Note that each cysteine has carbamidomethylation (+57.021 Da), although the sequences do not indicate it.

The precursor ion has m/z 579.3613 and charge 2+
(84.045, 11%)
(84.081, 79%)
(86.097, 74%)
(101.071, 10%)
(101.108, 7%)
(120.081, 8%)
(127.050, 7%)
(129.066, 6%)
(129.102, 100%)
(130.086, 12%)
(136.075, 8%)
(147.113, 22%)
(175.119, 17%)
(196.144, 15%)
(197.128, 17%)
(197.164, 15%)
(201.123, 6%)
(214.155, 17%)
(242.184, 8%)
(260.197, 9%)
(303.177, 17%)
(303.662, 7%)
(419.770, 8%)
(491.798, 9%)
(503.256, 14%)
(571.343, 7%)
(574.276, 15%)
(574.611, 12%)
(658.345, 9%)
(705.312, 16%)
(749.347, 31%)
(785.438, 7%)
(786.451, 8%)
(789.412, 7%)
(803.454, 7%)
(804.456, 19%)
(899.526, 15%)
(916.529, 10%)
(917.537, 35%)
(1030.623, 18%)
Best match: KLLTEAEILK
Reliability: firm, 99%
Modifications: none
Elemental formula: C53H96N12O16
Calculated mass: 1156.7067 Da
Backbone bonds with an ion: 5 of 9
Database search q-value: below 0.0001
Ions assigned:
* 84.045 = imm E-H2O
* 84.081 = imm K-NH3
* 86.097 = imm L/I
* 101.108 = a1
* 129.102 = y1-H2O
* 130.086 = y1-NH3
* 147.113 = y1
* 242.184 = b2
* 260.197 = y2
* 785.438 = b7
* 803.454 = y7
* 916.529 = y8

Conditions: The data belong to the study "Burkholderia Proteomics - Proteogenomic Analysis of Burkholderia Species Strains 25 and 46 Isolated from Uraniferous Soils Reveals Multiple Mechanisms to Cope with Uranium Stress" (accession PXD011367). The sample under study is from Burkholderia sp. H5.7(2011). Sample conditions: strain: SRS-46; genome: SAMN08567954; material: cells; treatment: uranyl nitrate; dose: 1000 µM uranium; time: 1 day; medium: 4 M medium with 0.04% yeast extract. The digesting enzyme was trypsin. Which instrument? Q Exactive.